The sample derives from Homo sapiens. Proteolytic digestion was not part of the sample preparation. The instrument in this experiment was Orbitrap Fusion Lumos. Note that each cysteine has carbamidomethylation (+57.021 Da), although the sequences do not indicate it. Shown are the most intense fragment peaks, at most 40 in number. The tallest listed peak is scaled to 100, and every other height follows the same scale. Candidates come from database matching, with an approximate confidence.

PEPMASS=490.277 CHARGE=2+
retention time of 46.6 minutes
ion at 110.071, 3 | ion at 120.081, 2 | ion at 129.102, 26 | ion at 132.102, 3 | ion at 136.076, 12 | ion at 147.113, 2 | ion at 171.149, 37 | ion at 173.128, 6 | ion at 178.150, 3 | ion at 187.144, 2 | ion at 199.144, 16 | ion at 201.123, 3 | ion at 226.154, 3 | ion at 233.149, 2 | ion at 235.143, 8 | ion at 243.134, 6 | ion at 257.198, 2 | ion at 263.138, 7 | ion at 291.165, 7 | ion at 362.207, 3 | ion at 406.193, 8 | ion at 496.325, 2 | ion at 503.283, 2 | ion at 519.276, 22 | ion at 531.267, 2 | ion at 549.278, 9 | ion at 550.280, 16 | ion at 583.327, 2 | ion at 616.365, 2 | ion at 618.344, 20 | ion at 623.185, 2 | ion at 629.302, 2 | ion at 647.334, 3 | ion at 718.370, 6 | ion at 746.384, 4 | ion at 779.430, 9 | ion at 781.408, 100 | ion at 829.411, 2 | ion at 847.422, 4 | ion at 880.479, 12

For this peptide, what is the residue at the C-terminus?
Lysine [K].

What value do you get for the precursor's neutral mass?
978.539 Da = 2 × (m/z − 1.00728).

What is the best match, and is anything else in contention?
{"VVYVIDSGK": 0.99}

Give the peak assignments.
129.102 [y1-H2O], 136.076 [immonium Y], 147.113 [y1], 171.149 [a2], 199.144 [b2], 235.143 [internal-VY-CO], 263.138 [internal-VY], 291.165 [y3], 362.207 [b3], 406.193 [y4], 519.276 [y5], 618.344 [y6], 781.408 [y7], 880.479 [y8]

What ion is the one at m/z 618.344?
The ion observed at m/z 618.344 is y6. It represents the last 6 residues (VIDSGK), charge 1+.

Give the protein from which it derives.
Putative ATP-dependent RNA helicase DHX57 (DHX57, Q6P158), residues 925 to 933.

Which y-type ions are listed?
y1, y3, y4, y5, y6, y7 and y8.

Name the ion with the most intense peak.
m/z 781.408 corresponds to y7, i.e. the last 7 residues (YVIDSGK), charge 1+.